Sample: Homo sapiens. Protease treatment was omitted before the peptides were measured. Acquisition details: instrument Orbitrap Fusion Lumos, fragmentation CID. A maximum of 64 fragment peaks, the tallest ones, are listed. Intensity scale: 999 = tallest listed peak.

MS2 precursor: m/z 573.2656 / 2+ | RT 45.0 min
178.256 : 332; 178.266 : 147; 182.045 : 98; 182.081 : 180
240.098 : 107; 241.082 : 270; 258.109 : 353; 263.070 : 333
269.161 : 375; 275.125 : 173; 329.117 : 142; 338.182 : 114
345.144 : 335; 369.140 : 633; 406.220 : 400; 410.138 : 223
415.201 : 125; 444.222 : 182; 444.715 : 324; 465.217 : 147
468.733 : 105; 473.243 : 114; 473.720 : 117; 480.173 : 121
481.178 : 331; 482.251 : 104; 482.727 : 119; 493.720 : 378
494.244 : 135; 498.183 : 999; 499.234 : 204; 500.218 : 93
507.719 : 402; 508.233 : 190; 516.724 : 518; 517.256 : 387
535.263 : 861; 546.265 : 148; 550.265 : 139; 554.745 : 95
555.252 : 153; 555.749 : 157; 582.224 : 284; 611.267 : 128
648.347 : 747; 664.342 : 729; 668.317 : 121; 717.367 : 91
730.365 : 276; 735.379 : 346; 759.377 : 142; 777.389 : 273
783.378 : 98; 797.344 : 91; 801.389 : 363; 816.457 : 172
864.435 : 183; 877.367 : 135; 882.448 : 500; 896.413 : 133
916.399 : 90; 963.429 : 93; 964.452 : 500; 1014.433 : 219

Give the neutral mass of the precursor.
Applying (m/z − 1.00728) × 2 yields 1144.517 Da.

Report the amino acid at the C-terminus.
L/I (leucine or isoleucine).

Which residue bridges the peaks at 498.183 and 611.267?
Spacing 113.084 -> leucine or isoleucine (L/I), residue mass 113.084.

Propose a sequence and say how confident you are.
[Gln->pyro-Glu]-QEQEIEHHL
Posterior probability: 0.99
Other candidates: nothing close

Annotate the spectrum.
  241.08 b2+
  269.16 y2+
  369.14 b3+
  406.22 y3+
  444.22 y7-H2O++
  444.72 y7-NH3++
  480.17 b4-H2O+
  498.18 b4+
  507.72 b8++
  517.26 y4-H2O+
  535.26 y4+
  611.27 b5+
  648.35 y5+
  759.38 y6-H2O+
  777.39 y6+
  877.37 b7+
  1014.43 b8+
Looks chimeric with: DM[Oxidation]FATPQYR [z=2] - b2+ 263.07, y2+ 338.18, b3+ 410.14, b4+ 481.18, b5+ 582.22, y5+ 664.34, y6+ 735.38, y7+ 882.45